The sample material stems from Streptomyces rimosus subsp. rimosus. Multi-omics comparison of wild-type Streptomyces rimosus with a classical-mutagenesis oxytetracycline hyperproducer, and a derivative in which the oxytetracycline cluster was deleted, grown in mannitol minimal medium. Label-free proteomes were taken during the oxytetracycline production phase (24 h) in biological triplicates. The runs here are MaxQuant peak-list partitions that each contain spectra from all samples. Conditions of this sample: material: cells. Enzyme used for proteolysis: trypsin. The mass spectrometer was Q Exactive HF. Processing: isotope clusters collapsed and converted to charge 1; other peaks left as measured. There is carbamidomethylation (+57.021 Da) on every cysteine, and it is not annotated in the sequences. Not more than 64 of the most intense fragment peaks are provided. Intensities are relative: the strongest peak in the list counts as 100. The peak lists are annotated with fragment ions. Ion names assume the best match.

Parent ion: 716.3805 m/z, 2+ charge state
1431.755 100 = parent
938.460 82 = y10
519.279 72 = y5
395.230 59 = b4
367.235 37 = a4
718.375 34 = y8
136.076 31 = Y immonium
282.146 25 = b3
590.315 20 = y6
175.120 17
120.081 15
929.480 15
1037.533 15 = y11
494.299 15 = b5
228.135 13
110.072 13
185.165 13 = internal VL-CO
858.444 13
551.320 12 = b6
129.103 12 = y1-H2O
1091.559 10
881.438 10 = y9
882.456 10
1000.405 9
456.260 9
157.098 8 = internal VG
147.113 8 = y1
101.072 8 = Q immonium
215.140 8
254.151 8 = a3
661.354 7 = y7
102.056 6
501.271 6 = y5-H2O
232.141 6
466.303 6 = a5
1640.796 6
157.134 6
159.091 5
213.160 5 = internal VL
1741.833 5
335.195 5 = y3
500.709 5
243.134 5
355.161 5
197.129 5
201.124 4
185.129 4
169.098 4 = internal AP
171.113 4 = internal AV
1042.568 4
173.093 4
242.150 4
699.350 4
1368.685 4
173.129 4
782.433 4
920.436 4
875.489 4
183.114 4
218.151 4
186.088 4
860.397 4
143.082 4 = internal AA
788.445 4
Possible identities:
* (-17.03)-QAVLVGYGAAPSSTK (confident, 99%)
Modified residues: cyclisation to pyroglutamate on the N-terminus
Elemental formula: C64H102N16O21
Monoisotopic mass: 1430.7405 Da
Error: +4.1 ppm
Matched intensity: 71%
Bond coverage: 10 of 14
Protein match: Dihydrolipoamide acetyltransferase component of pyruvate dehydrogenase complex (pdhC, A0ABY3Z3B4)
Location: 114-128
Organism: Streptomyces rimosus
Observed mass: 1430.746 Da